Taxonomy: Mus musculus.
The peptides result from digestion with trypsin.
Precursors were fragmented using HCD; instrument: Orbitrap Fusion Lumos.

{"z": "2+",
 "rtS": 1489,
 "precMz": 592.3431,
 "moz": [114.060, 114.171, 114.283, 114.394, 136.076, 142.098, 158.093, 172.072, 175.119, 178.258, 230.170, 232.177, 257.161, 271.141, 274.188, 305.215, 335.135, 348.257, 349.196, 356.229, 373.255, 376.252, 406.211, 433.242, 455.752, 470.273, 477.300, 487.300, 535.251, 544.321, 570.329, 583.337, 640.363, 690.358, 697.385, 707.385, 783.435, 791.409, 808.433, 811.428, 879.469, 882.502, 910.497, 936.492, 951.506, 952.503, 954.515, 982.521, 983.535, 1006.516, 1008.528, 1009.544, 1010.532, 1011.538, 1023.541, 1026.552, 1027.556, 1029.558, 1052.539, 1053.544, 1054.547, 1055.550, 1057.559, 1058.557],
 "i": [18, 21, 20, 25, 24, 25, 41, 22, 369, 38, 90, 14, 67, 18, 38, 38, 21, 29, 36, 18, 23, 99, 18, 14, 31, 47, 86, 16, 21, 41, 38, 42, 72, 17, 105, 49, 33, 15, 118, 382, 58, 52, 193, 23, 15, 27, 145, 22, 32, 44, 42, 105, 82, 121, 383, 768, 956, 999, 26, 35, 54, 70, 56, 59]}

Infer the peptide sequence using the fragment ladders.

Precursor neutral mass is 1182.672 Da (m/z 592.3431, charge state 2+).

y-ion ladder, read starting at the C-terminus, from H2O plus a proton (19.018):
y1 175.119: +156.101 = R
y2 274.188: +99.069 = V
y3 373.255: +99.067 = V
y4 487.300: +114.045 = N
y5 544.321: +57.021 = G
y6 707.385: +163.064 = Y
y7 808.433: +101.048 = T
Delta mass, final y ion to intact peptide (MH+): 375.25 = A with the terminal +304.21

b-ion series, N-terminus onward, starting at 1.007 (a proton):
b1 376.252: +375.245 = A with the terminal +304.21
b2 477.300: +101.048 = T
b3 640.363: +163.063 = Y
b4 697.385: +57.022 = G
b5 811.428: +114.043 = N
b6 910.497: +99.069 = V
Delta (MH+ - H2O - last b): 255.17 = a gap consistent with R + V

The matching sequence is (+304.21)-ATYGNVVR, which has a calculated mass of 1182.668 Da.

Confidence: 99%
Explained peaks:
imm. Y	136.076
y1-NH3	158.093
y1	175.119
y2-NH3	257.161
internal GNV	271.141
y2	274.188
intact tag	305.215
internal YGN	335.135
a1	348.257
y3-NH3	356.229
y3	373.255
b1	376.252
y4-NH3	470.273
b2	477.300
y4	487.300
y5	544.321
p-H2O(2+)	583.337
b3	640.363
y6-NH3	690.358
b4	697.385
y6	707.385
a5	783.435
y7-NH3	791.409
y7	808.433
b5	811.428
a6	882.502
b6	910.497